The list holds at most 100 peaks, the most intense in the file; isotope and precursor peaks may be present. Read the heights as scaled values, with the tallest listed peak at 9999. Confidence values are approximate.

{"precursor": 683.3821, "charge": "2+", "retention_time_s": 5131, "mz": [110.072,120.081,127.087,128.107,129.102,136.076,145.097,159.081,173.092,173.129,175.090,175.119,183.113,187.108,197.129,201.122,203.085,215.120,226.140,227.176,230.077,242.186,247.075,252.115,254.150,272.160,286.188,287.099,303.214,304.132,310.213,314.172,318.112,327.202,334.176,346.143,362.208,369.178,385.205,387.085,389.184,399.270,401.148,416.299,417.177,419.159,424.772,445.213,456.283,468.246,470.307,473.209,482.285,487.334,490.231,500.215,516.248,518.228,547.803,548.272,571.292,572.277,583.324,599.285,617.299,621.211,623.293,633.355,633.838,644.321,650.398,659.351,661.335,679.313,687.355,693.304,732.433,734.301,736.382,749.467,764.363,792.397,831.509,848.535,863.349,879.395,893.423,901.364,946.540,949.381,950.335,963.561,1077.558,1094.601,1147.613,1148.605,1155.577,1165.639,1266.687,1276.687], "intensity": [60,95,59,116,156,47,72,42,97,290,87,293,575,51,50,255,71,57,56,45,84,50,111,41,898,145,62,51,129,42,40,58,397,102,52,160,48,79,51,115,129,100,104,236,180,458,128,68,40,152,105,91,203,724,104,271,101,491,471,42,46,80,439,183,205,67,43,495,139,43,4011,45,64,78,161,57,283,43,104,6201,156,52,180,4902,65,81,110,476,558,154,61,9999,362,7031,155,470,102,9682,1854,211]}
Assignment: ISAMKIPLYSSR
Conf.: probable
Modifications: none
Theoretical neutral mass: 1364.7486 Da
Precursor mass error: +0.8 ppm
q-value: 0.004
Organism: Mus musculus
What each peak is:
963.561,y8
1165.639,y10
1094.601,y9
254.150,b3-H2O
183.113,b2-H2O
946.540,y8-NH3
547.803,y9++
1148.605,y10-NH3
583.324,y10++
175.119,y1
173.129,a2
201.122,b2
482.285,y8++
272.160,b3
175.090,AM-CO internal
203.085,AM internal
242.186,KI internal
136.076,immonium Y
548.272,PLYSS internal

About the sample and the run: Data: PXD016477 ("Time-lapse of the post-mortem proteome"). Origin (species): Mus musculus. Experimental condition: strain: CBB6F1; material: mandible (dentary); genotype: wild type; treatment: post-mortem at 21 °C; time: 24 h post-mortem. Cleavage enzyme: trypsin. Data were collected on Q Exactive.